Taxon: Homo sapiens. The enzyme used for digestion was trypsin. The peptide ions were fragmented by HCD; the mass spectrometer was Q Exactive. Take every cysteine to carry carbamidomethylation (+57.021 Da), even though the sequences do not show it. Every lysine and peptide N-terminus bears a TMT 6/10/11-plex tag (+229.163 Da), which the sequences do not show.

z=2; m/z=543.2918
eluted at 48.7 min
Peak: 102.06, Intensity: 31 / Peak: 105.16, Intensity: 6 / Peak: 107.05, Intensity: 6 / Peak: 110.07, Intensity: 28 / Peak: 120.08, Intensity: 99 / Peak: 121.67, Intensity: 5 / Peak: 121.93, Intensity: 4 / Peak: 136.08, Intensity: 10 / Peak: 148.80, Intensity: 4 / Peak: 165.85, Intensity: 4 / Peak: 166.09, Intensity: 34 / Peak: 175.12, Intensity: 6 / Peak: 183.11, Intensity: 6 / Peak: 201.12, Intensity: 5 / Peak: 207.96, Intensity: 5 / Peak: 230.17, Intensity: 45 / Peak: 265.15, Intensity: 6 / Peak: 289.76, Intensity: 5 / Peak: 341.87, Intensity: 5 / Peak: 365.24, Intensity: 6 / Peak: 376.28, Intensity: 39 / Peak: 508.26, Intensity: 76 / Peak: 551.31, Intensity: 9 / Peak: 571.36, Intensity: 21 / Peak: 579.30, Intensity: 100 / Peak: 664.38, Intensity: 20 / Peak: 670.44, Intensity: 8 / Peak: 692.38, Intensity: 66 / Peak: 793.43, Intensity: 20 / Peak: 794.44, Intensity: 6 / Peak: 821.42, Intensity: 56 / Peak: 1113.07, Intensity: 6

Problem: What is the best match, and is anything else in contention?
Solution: YDALEVF, very likely, 95%

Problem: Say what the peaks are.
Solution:
* 166.09 = y1 +F
* 265.15 = y2 +V
* 508.26 = b2 +YD
* 579.30 = b3 +A
* 692.38 = b4 +L
* 821.42 = b5 +E
* 365.24 = a1
* 664.38 = a4
* 793.43 = a5
* 102.06 = immonium E
* 120.08 = immonium F
* 136.08 = immonium Y
* 230.17 = intact tag

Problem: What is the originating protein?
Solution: Procollagen C-endopeptidase enhancer 1 (PCOLCE, Q15113), residues 92 to 98.

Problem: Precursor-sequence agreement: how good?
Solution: With a calculated m/z of 543.2895, the error comes to +4.3 ppm.